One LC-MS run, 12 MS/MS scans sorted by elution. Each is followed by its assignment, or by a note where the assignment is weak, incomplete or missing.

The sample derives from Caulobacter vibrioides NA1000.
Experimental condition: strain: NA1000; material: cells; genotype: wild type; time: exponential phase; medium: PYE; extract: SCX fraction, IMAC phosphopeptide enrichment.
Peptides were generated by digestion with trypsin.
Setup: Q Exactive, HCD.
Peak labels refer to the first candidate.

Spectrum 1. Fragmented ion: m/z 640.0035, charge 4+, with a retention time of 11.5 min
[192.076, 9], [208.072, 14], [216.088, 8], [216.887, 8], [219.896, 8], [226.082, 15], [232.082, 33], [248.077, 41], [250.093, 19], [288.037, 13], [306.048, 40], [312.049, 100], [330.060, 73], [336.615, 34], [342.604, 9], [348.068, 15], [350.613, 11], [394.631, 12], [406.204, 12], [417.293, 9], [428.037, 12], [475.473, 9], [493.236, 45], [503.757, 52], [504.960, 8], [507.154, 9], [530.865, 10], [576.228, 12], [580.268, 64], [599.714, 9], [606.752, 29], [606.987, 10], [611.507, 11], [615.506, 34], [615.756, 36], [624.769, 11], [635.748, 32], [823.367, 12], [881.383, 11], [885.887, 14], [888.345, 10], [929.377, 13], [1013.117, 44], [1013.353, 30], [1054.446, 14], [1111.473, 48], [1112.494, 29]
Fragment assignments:
| m/z | ion |
|---|---|
| 406.204 | y4 |
| 493.236 | y5 +S |
| 580.268 | y6 +S |
| 823.367 | y8 +GW |
| 1054.446 | y11 +SGS |
| 1111.473 | y12 +G |
| 624.769 | y13^2 +H |
| 350.613 | b7^2 |
| 530.865 | b16^3 |
| 615.506 | p-98^4 |
| 635.748 | p-17^4 |
| 615.756 | p-98^4 13C |
Candidates, best first: {"HGS[Phospho]GSGHSSSYGQHGSGSGWSSSSGR": "40%", "HGSGS[Phospho]GHSSSYGQHGSGSGWSSSSGR": "35%", "HGSGSGHSSSY[Phospho]GQHGSGSGWSSSSGR": "10%"}
These differ only in where the modification sits.

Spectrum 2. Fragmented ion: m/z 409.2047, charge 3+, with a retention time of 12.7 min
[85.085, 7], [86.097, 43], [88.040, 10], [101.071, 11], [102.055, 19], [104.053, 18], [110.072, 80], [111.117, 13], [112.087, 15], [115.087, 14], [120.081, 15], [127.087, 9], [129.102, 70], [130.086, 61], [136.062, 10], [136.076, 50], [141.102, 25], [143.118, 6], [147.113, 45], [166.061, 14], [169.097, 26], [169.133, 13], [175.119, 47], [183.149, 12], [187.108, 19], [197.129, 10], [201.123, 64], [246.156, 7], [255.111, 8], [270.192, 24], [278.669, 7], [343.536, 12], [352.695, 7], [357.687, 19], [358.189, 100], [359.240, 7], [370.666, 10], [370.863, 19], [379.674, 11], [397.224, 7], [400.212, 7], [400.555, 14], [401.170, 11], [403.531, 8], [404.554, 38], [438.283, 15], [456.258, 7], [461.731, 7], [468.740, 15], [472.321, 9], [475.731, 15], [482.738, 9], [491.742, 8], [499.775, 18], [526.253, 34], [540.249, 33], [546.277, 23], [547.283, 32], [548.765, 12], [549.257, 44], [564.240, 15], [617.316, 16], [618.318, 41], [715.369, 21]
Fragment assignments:
| m/z | ion |
|---|---|
| 147.113 | y1 +K |
| 370.863 | y8^3 |
| 401.170 | b3 +DRE |
| 564.240 | b4 +Y |
| 475.731 | b7^2 +VRM |
| 540.249 | b8^2 +E |
| 129.102 | y1-18 |
| 130.086 | y1-17 |
| 546.277 | y4-17 |
| 468.740 | y7-18^2 |
| 547.283 | y8-17^2 |
| 255.111 | b2-17 |
| 88.040 | a1 |
| 403.531 | p-17^3 |
| 102.055 | imm E |
| 104.053 | imm M |
| 112.087 | imm R-17 |
| 136.076 | imm Y |
Candidates, best first: {"DREYVRMEK": "65%"}

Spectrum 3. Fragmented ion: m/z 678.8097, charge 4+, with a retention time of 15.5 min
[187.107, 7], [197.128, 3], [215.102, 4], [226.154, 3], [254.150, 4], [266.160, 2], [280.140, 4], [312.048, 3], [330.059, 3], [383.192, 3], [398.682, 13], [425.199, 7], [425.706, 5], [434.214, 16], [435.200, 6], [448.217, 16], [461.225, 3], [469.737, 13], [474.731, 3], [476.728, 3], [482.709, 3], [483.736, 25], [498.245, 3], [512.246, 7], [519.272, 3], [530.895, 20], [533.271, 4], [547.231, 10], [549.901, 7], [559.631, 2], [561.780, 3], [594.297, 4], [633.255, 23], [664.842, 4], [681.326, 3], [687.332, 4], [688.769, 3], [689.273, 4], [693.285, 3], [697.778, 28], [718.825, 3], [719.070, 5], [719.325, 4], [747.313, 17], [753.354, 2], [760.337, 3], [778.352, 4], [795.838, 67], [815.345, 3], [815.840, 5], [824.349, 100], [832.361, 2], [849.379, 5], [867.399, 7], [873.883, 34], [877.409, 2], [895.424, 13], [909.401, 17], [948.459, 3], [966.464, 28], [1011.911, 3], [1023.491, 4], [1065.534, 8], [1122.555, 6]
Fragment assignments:
| m/z | ion |
|---|---|
| 435.200 | y3 +MER |
| 693.285 | y5 +EE |
| 849.379 | y6 +R |
| 425.199 | y6^2 |
| 482.709 | y7^2 +D |
| 547.231 | y8^2 +E |
| 633.255 | y10^2 +GD |
| 697.778 | y11^2 +E |
| 747.313 | y12^2 +V |
| 795.838 | y13^2 +P |
| 530.895 | y13^3 |
| 824.349 | y14^2 +G |
| 549.901 | y14^3 |
| 873.883 | y15^2 +V |
| 909.401 | y16^2 +A |
| 280.140 | b3 +AAH |
| 594.297 | b6 +KGE |
| 681.326 | b7 +S |
| 398.682 | b8^2 +D |
| 895.424 | b9 +V |
| 448.217 | b9^2 |
| 966.464 | b10 +A |
| 483.736 | b10^2 |
| 1065.534 | b11 +V |
| 533.271 | b11^2 |
| 1122.555 | b12 +G |
| 561.780 | b12^2 |
| 832.361 | y6-17 |
| 688.769 | y11-18^2 |
| 815.345 | y14-18^2 |
| 815.840 | y14-17^2 |
| 778.352 | b8-18 |
| 877.409 | b9-18 |
| 948.459 | b10-18 |
| 474.731 | b10-18^2 |
| 187.107 | int(DV-28) |
| 197.128 | int(PV) |
| 215.102 | int(DV) |
| 254.150 | int(VGP) |
| 266.160 | int(HK) |
| 383.192 | int(GPVE) |
| 689.273 | y11-18^2 13C |
Candidates, best first: {"AAHKGESDVAVGPVEGDEDREEMER": "99%"}
Intensity explained: 83%
Bond coverage: 16 of 24

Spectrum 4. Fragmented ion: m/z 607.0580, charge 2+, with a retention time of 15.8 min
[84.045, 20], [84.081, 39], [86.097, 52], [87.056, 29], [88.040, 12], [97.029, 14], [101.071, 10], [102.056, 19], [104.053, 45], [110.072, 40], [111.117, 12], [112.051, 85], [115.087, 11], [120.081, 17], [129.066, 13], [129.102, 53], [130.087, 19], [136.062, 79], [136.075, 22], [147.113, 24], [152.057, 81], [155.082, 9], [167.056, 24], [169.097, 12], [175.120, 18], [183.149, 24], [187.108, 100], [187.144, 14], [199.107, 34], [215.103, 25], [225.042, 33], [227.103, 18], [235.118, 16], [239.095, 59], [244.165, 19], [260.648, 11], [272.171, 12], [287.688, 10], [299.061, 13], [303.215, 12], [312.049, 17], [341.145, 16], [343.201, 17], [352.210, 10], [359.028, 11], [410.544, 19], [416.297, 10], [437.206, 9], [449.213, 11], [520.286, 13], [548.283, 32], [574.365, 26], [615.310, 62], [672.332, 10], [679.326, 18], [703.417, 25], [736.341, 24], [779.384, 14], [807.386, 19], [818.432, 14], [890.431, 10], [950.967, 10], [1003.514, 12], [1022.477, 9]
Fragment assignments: nothing assigned
Candidates, best first: not identified

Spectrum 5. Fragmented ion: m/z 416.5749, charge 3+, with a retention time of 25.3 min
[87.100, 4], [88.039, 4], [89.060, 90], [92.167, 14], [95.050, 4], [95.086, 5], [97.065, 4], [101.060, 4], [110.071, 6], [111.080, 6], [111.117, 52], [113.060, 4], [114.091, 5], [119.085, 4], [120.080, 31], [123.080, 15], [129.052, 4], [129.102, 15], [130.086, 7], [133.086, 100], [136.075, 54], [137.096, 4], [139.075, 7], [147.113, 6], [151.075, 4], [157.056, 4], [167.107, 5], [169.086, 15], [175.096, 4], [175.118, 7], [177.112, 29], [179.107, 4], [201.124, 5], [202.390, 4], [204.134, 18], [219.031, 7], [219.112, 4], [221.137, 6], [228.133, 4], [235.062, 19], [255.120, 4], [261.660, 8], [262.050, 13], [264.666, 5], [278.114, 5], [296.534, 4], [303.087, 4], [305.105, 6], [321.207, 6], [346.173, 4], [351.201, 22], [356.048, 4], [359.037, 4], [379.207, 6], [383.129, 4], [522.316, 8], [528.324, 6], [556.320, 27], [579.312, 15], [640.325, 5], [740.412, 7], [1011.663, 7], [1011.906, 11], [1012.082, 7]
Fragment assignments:
| m/z | ion |
|---|---|
| 147.113 | y1 +K |
| 204.134 | y2 +G |
| 351.201 | y3 +F |
| 579.312 | y5 +DI |
| 556.320 | b6 |
| 129.102 | y1-18 |
| 130.086 | y1-17 |
| 528.324 | a6 |
| 88.039 | imm D |
| 120.080 | imm F |
Candidates, best first: {"GLRGTALDIFGK": "90%"}
Intensity explained: 20%
Bond coverage: 5 of 11

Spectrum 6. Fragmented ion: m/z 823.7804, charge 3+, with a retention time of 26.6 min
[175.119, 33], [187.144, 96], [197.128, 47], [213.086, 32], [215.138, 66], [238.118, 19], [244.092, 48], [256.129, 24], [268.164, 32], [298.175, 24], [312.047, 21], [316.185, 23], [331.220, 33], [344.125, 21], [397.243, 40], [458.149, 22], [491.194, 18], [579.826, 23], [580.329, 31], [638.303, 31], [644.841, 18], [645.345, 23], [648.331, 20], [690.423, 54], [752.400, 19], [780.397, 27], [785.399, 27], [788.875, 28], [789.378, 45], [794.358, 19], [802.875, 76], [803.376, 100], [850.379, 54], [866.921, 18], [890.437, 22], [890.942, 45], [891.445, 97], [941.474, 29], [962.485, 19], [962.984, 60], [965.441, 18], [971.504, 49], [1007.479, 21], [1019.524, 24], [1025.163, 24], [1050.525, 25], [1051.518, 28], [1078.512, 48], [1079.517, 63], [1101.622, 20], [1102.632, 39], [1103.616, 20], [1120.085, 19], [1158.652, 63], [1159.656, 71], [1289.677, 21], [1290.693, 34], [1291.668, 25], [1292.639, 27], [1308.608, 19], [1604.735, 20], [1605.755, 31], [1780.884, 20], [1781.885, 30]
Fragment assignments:
| m/z | ion |
|---|---|
| 175.119 | y1 +R |
| 331.220 | y2 +R |
| 891.445 | y7 |
| 644.841 | y11^2 |
| 780.397 | y13^2 +RD |
| 971.504 | y17^2 |
| 752.400 | y20^3 +TVL |
| 215.138 | b2 +TL |
| 316.185 | b3 +T |
| 962.485 | y17-18^2 |
| 962.984 | y17-17^2 |
| 1019.524 | y18-17^2 |
| 197.128 | b2-18 |
| 298.175 | b3-18 |
| 397.243 | b4-18 |
| 187.144 | a2 |
| 268.164 | int(PLG) |
| 645.345 | y11^2 13C |
Candidates, best first: {"TLTVLPLGDRDIANVTWASDRR": "90%"}
Intensity explained: 33%
Bond coverage: 8 of 21

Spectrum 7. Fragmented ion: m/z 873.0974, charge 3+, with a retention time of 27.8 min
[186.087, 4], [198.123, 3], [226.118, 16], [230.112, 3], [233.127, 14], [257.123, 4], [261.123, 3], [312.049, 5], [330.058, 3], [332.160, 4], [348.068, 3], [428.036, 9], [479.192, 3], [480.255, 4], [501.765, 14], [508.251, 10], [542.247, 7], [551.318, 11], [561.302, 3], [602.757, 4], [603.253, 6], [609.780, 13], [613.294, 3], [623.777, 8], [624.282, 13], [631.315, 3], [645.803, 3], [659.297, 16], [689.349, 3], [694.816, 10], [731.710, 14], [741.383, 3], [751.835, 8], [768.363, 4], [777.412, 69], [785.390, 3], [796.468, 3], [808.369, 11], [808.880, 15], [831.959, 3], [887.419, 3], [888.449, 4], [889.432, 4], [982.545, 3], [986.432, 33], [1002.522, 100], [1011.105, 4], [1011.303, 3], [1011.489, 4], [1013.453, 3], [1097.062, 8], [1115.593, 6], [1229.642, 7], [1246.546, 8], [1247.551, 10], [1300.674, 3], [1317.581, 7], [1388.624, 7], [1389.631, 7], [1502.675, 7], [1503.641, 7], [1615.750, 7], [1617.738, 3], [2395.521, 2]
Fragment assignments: nothing assigned
Candidates, best first: unidentified

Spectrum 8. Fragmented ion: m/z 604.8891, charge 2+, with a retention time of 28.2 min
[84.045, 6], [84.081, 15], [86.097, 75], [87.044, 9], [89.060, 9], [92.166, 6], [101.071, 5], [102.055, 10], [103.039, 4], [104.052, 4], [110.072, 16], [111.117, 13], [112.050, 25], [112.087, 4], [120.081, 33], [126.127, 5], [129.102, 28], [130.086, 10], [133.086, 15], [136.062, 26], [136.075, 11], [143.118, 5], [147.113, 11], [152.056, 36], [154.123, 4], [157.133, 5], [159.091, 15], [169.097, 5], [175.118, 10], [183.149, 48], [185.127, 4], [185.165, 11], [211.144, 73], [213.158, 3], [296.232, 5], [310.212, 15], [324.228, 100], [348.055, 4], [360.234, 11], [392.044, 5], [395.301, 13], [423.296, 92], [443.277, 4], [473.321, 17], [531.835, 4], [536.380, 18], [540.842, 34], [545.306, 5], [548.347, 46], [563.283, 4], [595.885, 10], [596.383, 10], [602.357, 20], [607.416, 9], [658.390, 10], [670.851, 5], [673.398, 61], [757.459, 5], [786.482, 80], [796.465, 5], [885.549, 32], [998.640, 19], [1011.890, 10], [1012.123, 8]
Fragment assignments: nothing assigned
Candidates, best first: none found

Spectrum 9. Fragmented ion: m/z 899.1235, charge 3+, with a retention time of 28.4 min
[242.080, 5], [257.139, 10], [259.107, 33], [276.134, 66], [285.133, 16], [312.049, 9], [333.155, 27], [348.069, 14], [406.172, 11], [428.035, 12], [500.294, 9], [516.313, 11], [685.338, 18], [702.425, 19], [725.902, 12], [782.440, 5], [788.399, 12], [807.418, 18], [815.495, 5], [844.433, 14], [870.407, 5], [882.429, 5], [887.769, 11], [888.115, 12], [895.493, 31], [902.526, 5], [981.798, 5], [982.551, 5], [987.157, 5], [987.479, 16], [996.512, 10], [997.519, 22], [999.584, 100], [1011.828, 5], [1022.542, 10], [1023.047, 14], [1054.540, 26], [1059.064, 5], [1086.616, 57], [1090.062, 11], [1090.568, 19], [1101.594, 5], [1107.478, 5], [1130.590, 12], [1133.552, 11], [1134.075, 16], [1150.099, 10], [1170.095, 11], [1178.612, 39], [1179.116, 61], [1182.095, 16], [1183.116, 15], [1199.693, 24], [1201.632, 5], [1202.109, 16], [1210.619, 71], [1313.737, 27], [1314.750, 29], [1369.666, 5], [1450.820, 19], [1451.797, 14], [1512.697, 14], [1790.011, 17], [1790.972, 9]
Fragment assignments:
| m/z | ion |
|---|---|
| 516.313 | y4 |
| 815.495 | y7 +ISV |
| 902.526 | y8 +S |
| 999.584 | y9 +P |
| 500.294 | y9^2 |
| 1086.616 | y10 +S |
| 1199.693 | y11 +L |
| 1313.737 | y12 +N |
| 725.902 | y13^2 +H |
| 782.440 | y14^2 +L |
| 895.493 | y16^2 +PE |
| 997.519 | y18^2 +GM[Oxidation] |
| 1054.540 | y19^2 +N |
| 1090.062 | y20^2 +A |
| 1182.095 | y22^2 +PS |
| 788.399 | y22^3 |
| 1210.619 | y23^2 +G |
| 276.134 | b2 +FQ |
| 333.155 | b3 +G |
| 982.551 | y9-17 |
| 1022.542 | y19-64^2 |
| 1150.099 | y22-64^2 |
| 1178.612 | y23-64^2 |
| 1202.109 | y23-17^2 |
| 259.107 | b2-17 |
| 1023.047 | y19-64^2 13C |
| 1090.568 | y20^2 13C |
| 1179.116 | y23-64^2 13C |
| 1314.750 | y12 13C |
Candidates, best first: {"FQGPSANGM[Oxidation]PELHNLSPSISVLLDR": "99%"}
Intensity explained: 67%
Bond coverage: 15 of 24

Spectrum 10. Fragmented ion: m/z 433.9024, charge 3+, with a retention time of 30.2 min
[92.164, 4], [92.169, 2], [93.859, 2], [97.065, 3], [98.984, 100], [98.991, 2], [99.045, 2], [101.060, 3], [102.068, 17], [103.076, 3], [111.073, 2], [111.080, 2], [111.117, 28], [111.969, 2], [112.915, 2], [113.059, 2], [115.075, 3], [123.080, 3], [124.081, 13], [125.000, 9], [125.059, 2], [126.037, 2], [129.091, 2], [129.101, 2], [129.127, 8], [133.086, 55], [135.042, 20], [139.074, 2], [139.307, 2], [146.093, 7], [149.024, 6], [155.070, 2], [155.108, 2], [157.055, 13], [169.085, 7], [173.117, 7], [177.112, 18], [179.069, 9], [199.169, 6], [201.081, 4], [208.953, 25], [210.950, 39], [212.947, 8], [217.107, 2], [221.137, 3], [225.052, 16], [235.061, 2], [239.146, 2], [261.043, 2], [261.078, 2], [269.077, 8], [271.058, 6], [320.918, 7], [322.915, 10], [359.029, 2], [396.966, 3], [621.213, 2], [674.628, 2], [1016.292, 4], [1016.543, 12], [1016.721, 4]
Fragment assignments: nothing assigned
Candidates, best first: no reliable match

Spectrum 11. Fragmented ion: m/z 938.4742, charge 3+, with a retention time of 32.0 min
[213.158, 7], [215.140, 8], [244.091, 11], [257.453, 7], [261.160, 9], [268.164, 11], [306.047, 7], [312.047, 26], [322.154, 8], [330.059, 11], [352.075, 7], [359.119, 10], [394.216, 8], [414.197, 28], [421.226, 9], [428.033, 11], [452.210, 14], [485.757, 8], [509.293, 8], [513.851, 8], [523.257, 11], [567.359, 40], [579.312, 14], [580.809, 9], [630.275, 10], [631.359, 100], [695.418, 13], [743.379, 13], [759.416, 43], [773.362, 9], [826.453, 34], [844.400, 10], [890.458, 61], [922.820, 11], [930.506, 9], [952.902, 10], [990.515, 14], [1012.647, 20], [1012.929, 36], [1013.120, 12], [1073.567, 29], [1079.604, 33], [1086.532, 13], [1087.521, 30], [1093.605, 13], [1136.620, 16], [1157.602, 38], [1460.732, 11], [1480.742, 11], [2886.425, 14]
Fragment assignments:
| m/z | ion |
|---|---|
| 322.154 | y2 +M[Oxidation]R |
| 421.226 | y3 +V |
| 631.359 | y5 +PL |
| 759.416 | y6 +Q |
| 890.458 | y7 +M |
| 579.312 | y10^2 +PAV |
| 630.275 | b7 |
| 844.400 | b9 +LT |
| 1086.532 | b11 +LE |
| 567.359 | y5-64 |
| 695.418 | y6-64 |
| 244.091 | int(GAD) |
| 268.164 | int(PAV) |
| 359.119 | int(GADD) |
Candidates, best first: {"ALADSGDLTLELVGADDPAVMQPLVM[Oxidation]R": "90%"}
Intensity explained: 39%
Bond coverage: 9 of 26

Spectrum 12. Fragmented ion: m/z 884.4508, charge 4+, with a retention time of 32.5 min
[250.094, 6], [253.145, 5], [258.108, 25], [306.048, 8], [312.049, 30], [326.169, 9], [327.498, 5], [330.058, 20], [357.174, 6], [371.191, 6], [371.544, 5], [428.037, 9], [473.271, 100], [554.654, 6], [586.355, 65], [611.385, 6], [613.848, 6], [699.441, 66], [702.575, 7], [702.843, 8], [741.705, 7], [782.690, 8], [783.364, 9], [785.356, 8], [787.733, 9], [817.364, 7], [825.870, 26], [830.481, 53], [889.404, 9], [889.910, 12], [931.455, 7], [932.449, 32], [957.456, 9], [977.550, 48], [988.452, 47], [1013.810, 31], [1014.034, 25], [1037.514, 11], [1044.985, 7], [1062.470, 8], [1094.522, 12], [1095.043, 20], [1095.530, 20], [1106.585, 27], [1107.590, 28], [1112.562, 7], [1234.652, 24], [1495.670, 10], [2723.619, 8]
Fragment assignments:
| m/z | ion |
|---|---|
| 473.271 | y5 |
| 586.355 | y6 +L |
| 699.441 | y7 +I |
| 830.481 | y8 +M |
| 977.550 | y9 +F |
| 1106.585 | y10 +E |
| 1234.652 | y11 +Q |
| 1094.522 | b21^2 |
| 258.108 | int(QE) |
| 326.169 | int(PID) |
| 357.174 | int(DIQ) |
| 371.191 | int(IQE) |
| 1107.590 | y10 13C |
Candidates, best first: {"VLPTPM[Oxidation]MNIINGGAHADNPIDIQEFMILPTGAK": "45%", "VLPTPMM[Oxidation]NIINGGAHADNPIDIQEFMILPTGAK": "45%"}
These differ only in where the modification sits.